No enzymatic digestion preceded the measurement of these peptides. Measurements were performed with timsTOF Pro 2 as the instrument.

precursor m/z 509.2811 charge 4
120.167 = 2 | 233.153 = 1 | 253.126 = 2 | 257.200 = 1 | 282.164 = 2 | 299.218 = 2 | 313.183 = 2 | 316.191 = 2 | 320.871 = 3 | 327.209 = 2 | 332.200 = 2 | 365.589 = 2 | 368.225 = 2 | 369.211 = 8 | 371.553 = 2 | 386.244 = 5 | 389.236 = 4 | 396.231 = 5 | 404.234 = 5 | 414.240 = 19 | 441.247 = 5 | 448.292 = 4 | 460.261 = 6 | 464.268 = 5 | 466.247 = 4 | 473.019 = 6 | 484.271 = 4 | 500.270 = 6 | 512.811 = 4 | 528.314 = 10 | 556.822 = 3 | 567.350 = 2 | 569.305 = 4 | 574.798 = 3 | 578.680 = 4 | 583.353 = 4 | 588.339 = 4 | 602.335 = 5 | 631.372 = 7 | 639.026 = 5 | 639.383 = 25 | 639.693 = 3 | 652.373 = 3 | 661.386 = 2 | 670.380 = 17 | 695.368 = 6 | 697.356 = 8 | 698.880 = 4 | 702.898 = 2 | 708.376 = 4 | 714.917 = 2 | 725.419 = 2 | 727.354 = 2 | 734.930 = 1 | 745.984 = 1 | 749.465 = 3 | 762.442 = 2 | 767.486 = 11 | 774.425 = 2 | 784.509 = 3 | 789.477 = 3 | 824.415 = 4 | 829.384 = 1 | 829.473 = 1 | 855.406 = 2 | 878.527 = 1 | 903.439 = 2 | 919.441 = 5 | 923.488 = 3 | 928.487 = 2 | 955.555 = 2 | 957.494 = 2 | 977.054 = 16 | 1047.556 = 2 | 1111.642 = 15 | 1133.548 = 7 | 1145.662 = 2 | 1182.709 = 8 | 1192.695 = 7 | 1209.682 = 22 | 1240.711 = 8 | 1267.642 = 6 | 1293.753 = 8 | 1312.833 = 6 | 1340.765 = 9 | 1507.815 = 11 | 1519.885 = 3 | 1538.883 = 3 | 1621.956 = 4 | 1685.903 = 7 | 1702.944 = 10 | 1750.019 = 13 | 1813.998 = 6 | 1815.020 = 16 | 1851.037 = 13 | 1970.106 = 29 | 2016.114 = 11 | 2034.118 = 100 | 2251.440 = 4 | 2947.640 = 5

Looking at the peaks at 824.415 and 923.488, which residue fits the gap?
Subtraction gives 99.073, which matches the residue mass of valine (V) (99.068).

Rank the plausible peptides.
RVASPKKKESVEKAM(+15.99)KTT (confidence 99%)

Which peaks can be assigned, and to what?
precursor = 2034.12, b6 = 639.38, b4 = 414.24, b12^2 = 670.38, b10 = 1111.64, b17-CH4SO = 1851.04, b16-CH4SO = 1750.02, b7 = 767.49, y6-CH4SO = 631.37, b11-H2O = 1192.70, b15 = 1685.90, b16 = 1814.00, y6 = 695.37, y11 = 1267.64, b11^3 = 404.23, a4 = 386.24, b4-H2O = 396.23, b17^3 = 639.03, b8^2 = 448.29, b9^2 = 512.81, y7 = 824.42, b7-H2O = 749.47, b14 = 1538.88, y8 = 923.49, b3 = 327.21, b13-H2O^2 = 725.42, b12-H2O^2 = 661.39, a3 = 299.22, SPK internal = 313.18, b8-NH3 = 878.53

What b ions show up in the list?
b3, b4, b6, b7, b8, b9, b10, b11, b12, b14, b15, b16 and b17.